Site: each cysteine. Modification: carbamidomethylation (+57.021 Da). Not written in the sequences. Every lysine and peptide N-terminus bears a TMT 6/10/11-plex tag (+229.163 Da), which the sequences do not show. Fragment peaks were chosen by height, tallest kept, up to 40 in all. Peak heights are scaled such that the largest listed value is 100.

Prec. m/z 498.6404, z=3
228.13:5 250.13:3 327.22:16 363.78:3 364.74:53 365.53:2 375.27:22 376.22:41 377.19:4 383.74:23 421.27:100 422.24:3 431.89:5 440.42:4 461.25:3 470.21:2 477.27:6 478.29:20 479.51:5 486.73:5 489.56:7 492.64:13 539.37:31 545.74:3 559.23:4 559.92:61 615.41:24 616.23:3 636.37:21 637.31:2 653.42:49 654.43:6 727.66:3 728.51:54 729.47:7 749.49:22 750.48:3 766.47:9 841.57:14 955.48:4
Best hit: ASNLLLNYK
Reliability: 99%
Mods: only the fixed ones | Chemical formula: C63[13C]8H118N14[15N]2O18 | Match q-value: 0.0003 | Observed mass: 1492.899 Da | Order taken from the database: A1-L4
Explained peaks: 327.22 [y3^2], 364.74 [b5^2], 376.22 [y1], 377.19 [y1 isotope], 383.74 [y4^2], 421.27 [b6^2], 440.42 [y5^2], 478.29 [b7^2], 492.64 [parent-H2O^3], 539.37 [y2], 559.92 [b8^2], 615.41 [b4], 616.23 [b4 isotope], 636.37 [y3-NH3], 637.31 [y3-NH3 isotope], 653.42 [y3], 654.43 [y3 isotope], 728.51 [b5], 729.47 [b5 isotope], 749.49 [y4-NH3], 750.48 [y4-NH3 isotope], 766.47 [y4], 841.57 [b6], 955.48 [b7]

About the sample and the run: Taxon: Homo sapiens. Recorded for this sample: fraction: 2. Enzyme used for proteolysis: trypsin. Instrument and fragmentation method: Orbitrap Fusion Lumos, CID. Fragments were measured at unit resolution, so match them within 0.5 m/z.